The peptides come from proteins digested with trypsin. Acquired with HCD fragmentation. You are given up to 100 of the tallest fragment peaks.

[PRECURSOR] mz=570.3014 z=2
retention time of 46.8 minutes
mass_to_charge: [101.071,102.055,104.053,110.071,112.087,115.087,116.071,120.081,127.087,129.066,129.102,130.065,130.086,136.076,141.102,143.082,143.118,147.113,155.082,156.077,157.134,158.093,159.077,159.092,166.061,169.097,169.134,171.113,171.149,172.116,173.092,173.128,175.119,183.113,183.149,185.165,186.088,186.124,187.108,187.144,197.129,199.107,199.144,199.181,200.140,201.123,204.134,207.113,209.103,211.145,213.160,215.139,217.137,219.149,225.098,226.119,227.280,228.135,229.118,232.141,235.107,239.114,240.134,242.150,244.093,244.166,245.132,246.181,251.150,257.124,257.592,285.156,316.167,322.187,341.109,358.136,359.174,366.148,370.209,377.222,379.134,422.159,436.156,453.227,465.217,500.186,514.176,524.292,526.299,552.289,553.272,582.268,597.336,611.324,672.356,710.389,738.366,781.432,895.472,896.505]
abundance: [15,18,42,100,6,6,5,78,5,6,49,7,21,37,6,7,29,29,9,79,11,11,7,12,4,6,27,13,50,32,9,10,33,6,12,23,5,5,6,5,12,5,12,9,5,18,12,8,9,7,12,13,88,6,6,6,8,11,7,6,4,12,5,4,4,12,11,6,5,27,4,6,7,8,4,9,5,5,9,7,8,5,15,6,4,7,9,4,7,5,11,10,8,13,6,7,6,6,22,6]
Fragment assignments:
a(2)+ 217.137
F immonium 120.081
y(1)-H2O+ 129.102
M immonium 104.053
y(1)+ 147.113
y(8)+ 895.472
y(1)-NH3+ 130.086
y(5)+ 611.324
b(2)+ 245.132
y(3)+ 377.222
y(6)+ 710.389
y(2)+ 246.181
y(7)+ 781.432
int. NAV 285.156
b(3)+ 359.174
int. SFM 366.148
int. VSFM 465.217
y(4)+ 524.292
Candidate: MINAVSFMVK, confident
Mods: none; Chemical formula: C51H86N12O13S2; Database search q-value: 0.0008; Neutral mass: 1138.588 Da; Peptide ends: one end was not made by the enzyme